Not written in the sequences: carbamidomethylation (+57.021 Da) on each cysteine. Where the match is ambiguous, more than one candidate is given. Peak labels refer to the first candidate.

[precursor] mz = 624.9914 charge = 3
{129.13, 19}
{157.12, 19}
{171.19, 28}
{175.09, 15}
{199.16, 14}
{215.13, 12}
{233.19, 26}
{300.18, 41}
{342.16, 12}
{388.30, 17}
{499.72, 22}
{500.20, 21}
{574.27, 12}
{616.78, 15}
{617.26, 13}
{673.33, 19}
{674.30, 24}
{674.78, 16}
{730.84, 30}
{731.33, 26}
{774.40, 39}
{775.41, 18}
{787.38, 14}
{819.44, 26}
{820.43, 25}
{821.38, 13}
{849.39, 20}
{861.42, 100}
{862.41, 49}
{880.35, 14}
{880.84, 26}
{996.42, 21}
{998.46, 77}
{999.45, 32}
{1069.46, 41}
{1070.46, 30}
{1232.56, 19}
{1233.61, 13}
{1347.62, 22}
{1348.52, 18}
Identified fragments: y1 = 175.09, y5 = 673.33, y6 = 774.40, y7 = 861.42, y8 = 998.46, y8^2 = 499.72, y9 = 1069.46, y10 = 1232.56, y10^2 = 616.78, y11 = 1347.62, y11^2 = 674.30, y12^2 = 730.84, y13^2 = 787.38, y15^2 = 880.84, b2 = 171.19, b3 = 300.18, y1-H2O = 157.12, y6 13C = 775.41, y7 13C = 862.41, y8 13C = 999.45, y9 13C = 1070.46, y10 13C = 1233.61, y11 13C = 1348.52
Call: IGEILDYAHSTAQLWR
Posterior probability: 99%
Modifications: none; Chemical formula: C85H129N23O25; Calculated monoisotopic mass: 1871.9530 Da; Mass error: -0.3 ppm; Intensity explained: 70%; Backbone bonds with an ion: 12 of 15; Protein match: Uncharacterized protein (Tery_3160, Q10ZN6); Precursor neutral mass: 1871.952 Da; Residues the ladder does not order: A12-W15

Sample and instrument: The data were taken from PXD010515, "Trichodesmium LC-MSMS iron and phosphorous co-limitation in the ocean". Source organism: Trichodesmium erythraeum IMS101. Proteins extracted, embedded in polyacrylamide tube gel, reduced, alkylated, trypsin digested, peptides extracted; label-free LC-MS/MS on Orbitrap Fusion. Experimental condition: strain: IMS101. The protease used was trypsin. Recorded on Orbitrap Fusion. MS2 resolution: low (0.5 m/z tolerance).